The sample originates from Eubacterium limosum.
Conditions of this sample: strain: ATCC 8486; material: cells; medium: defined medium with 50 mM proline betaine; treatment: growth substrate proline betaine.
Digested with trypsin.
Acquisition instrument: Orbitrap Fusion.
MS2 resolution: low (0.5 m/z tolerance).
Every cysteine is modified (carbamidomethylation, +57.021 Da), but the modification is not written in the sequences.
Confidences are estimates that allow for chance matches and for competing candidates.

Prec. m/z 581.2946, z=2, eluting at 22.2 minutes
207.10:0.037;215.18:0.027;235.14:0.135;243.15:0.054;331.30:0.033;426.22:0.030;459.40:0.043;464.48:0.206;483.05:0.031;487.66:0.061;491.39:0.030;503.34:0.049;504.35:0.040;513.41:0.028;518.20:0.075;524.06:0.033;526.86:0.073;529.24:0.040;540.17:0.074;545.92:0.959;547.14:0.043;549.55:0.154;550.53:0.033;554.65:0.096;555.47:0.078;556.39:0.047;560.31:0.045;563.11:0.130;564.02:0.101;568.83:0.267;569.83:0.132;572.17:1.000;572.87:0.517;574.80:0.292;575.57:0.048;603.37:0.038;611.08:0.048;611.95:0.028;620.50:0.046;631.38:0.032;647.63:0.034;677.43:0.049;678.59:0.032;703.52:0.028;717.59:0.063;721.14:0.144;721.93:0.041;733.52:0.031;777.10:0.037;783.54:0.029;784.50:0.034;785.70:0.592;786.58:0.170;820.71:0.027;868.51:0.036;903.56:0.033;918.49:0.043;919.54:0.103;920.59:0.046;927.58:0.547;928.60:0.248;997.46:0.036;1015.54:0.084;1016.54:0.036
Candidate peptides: {"M[Oxidation]SPEELQAIK": "confident, 99%"}
Elemental formula: C49H84N12O18S | Theoretical neutral mass: 1160.5747 Da | Intensity explained: 31% | Backbone bonds with an ion: 4 of 9 | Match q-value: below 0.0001 | Source protein: Phasin family protein (B2M23_01605, A0AAC9QRB7) | Protein positions: 86-95 | Organism: Eubacterium limosum
Assigned peaks:
207.10:0.037 a2;215.18:0.027 ?;235.14:0.135 b2;243.15:0.054 ?;331.30:0.033 y3;426.22:0.030 ?;459.40:0.043 y4;464.48:0.206 y8++;483.05:0.031 ?;487.66:0.061 ?;491.39:0.030 ?;503.34:0.049 ?;504.35:0.040 ?;513.41:0.028 ?;518.20:0.075 ?;524.06:0.033 ?;526.86:0.073 ?;529.24:0.040 ?;540.17:0.074 ?;545.92:0.959 ?;547.14:0.043 ?;549.55:0.154 ?;550.53:0.033 ?;554.65:0.096 ?;555.47:0.078 ?;556.39:0.047 ?;560.31:0.045 ?;563.11:0.130 ?;564.02:0.101 ?;568.83:0.267 ?;569.83:0.132 ?;572.17:1.000 prec-H2O++;572.87:0.517 ?;574.80:0.292 ?;575.57:0.048 ?;603.37:0.038 ?;611.08:0.048 ?;611.95:0.028 ?;620.50:0.046 ?;631.38:0.032 ?;647.63:0.034 ?;677.43:0.049 ?;678.59:0.032 ?;703.52:0.028 ?;717.59:0.063 ?;721.14:0.144 ?;721.93:0.041 ?;733.52:0.031 ?;777.10:0.037 ?;783.54:0.029 ?;784.50:0.034 ?;785.70:0.592 ?;786.58:0.170 ?;820.71:0.027 ?;868.51:0.036 ?;903.56:0.033 ?;918.49:0.043 ?;919.54:0.103 ?;920.59:0.046 ?;927.58:0.547 y8;928.60:0.248 y8 isotope;997.46:0.036 ?;1015.54:0.084 b9;1016.54:0.036 b9 isotope